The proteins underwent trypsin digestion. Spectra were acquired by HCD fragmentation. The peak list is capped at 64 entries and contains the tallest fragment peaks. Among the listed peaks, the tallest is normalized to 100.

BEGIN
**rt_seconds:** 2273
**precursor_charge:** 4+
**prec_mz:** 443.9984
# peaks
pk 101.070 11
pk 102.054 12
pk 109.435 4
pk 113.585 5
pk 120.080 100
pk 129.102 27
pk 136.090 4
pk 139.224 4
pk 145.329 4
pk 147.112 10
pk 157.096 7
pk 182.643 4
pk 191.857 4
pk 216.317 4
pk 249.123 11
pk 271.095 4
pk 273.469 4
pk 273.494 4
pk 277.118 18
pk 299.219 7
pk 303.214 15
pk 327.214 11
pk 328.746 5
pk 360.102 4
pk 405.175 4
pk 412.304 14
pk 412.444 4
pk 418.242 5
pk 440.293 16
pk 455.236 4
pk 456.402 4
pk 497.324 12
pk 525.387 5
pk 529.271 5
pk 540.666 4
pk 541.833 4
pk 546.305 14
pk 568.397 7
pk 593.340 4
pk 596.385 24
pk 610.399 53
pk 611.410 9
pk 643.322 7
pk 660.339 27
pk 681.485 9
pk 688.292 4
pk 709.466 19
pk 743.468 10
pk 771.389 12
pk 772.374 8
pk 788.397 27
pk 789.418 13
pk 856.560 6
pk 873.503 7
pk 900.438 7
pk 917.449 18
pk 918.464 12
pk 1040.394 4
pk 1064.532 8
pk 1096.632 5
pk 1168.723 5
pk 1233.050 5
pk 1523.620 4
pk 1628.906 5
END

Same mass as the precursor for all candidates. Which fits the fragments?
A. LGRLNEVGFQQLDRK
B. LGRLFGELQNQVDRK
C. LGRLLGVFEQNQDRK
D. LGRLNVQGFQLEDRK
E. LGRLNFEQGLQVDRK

Result: C, LGRLLGVFEQNQDRK.

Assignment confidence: secure
Annotation: Q immonium at 101.070 | E immonium at 102.054 | F immonium at 120.080 | y1-H2O at 129.102 | y1 at 147.112 | internal GV at 157.096 | internal FE-CO at 249.123 | internal FE at 277.118 | a3 at 299.219 | y2 at 303.214 | b3 at 327.214 | internal FEQ at 405.175 | a4 at 412.304 | y3 at 418.242 | b4 at 440.293 | y4-NH3 at 529.271 | y4 at 546.305 | b6 at 610.399 | y5-NH3 at 643.322 | y5 at 660.339 | b7 at 709.466 | y6-NH3 at 771.389 | y6 at 788.397 | y7 at 917.449 | y8 at 1064.532 | b10-NH3 at 1096.632